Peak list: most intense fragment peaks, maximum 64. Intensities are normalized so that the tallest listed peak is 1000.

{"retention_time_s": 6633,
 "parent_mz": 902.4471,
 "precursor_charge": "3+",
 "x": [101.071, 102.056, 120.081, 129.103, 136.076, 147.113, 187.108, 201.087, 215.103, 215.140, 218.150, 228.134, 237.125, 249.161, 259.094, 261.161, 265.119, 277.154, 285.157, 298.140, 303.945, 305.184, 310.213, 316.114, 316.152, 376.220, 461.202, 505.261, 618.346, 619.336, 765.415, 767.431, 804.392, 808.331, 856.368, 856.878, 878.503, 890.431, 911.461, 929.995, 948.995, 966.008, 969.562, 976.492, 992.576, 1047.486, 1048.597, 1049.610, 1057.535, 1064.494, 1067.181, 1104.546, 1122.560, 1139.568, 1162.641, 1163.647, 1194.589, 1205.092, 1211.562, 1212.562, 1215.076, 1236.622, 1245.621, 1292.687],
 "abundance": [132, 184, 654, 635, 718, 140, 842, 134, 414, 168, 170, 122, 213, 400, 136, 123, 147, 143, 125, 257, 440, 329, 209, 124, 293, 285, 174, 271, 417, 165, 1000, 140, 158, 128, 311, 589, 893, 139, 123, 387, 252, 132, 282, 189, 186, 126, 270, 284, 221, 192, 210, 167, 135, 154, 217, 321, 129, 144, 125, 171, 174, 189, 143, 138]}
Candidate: YLDEAYEEMVNIIEYNKELQAK (prob. 0.90)
Mods: none
Chemical formula: C121H185N27O41S
Calculated monoisotopic mass: 2704.2942 Da
Precursor error: +9.3 ppm
Share of listed intensity explained: 22%
Residues the ladder does not order: Y1-L2, D3-A5, Y6-E7, E8-I12, E14-Q20
Matched peaks: 147.11 [y(1)], 218.15 [y(2)], 1122.56 [y(9)], 618.35 [y(10)^2], 911.46 [y(15)^2], 1057.54 [y(17)^2], 1215.08 [y(20)^2], 277.15 [b(2)], 129.10 [y(1)-18], 976.49 [y(8)-17], 249.16 [a(2)], 101.07 [imm. Q], 102.06 [imm. E], 136.08 [imm. Y]

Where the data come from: Biological source: Mus musculus. Recorded for this sample: genotype: wild type; health: healthy. Cleavage enzyme: trypsin. Data were collected with HCD fragmentation on Q Exactive HF-X.